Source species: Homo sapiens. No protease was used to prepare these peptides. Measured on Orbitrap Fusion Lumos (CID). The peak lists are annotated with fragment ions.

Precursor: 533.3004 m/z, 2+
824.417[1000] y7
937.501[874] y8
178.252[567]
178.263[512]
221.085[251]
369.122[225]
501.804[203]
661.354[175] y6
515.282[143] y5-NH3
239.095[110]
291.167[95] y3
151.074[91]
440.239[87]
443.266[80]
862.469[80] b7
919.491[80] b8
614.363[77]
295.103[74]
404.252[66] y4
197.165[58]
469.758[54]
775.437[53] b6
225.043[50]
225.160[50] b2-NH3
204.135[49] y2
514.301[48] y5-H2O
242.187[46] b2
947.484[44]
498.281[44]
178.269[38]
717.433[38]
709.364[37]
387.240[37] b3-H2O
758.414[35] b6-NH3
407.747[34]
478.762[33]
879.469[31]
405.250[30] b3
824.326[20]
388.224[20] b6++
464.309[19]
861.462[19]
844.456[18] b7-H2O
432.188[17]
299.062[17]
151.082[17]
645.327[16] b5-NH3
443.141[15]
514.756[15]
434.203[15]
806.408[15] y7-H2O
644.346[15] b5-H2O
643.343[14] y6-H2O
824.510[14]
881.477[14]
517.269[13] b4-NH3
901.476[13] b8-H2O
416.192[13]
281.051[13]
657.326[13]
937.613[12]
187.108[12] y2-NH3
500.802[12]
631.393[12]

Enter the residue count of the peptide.
A total of 9 residues.

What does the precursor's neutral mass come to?
A neutral mass of 1064.586 Da follows from (m/z − 1.00728) × 2.

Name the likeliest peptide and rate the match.
KLYEQLSGK 99%

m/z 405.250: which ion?
The signal at m/z 405.250 corresponds to b3, namely the first 3 residues (KLY), charge 1+.

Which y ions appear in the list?
y2, y3, y4, y6, y7 and y8.

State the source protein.
Phosphatidylethanolamine-binding protein 1 (PEBP1, P30086), residues 179 to 187.

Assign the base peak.
The peak at m/z 824.417 comes from y7, that is, the last 7 residues (YEQLSGK), charge 1+.